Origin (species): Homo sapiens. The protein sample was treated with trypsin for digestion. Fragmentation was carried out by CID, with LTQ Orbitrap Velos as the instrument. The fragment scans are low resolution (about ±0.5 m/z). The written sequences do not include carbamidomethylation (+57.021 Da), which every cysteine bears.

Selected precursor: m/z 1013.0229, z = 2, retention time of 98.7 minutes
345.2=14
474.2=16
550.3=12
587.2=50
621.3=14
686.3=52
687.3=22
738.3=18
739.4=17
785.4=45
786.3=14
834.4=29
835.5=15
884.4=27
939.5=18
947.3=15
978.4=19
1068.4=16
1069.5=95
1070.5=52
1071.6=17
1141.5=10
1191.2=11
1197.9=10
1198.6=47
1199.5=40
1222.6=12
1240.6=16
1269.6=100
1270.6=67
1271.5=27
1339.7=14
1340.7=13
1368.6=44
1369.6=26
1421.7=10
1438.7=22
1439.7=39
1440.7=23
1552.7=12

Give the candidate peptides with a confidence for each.
ELQNTAVAEGQVVVLECR(+10) (confident, 99%)

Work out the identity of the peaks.
- 1269.6: y11
- 1069.5: y9
- 1270.6: y11 13C
- 686.3: y5
- 1070.5: y9 13C
- 587.2: y4
- 1198.6: y10
- 785.4: y6
- 1368.6: y12
- 1199.5: y10 13C
- 1439.7: y13
- 884.4: y7
- 1369.6: y12 13C
- 1440.7: y13 13C
- 687.3: y5 13C
- 1438.7: b14
- 939.5: b9-NH3 or y17-H2O 2+
- 738.3: b7-H2O
- 474.2: y3
- 1240.6: b12
- 345.2: y2
- 1339.7: b13
- 786.3: y6 13C
- 1340.7: b13 13C
- 1222.6: b12-H2O
- 1141.5: b11
- 1421.7: b14-NH3 or y13-H2O

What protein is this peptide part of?
Palladin (PALLD, Q8WX93), residues 446 to 463.